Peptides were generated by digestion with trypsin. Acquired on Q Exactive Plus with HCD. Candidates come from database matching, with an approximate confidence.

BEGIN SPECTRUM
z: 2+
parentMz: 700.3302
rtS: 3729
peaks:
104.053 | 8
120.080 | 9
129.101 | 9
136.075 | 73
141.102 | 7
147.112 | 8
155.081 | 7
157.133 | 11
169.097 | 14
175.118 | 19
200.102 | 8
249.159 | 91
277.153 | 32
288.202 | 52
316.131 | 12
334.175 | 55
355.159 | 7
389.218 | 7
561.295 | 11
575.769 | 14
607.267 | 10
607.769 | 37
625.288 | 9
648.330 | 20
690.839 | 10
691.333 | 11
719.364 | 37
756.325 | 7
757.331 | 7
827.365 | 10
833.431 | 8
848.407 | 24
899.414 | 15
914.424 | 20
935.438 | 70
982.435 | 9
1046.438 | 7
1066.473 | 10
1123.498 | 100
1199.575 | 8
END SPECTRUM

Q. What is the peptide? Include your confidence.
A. YLGMSEASASDIR [very high, 99%]

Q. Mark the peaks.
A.
mz,ion
175.118,y1+
288.202,y2+
561.295,y5+
648.330,y6+
719.364,y7+
848.407,y8+
935.438,y9+
1066.473,y10+
1123.498,y11+
277.153,b2+
334.175,b3+
249.159,a2+
104.053,imm(M)
136.075,imm(Y)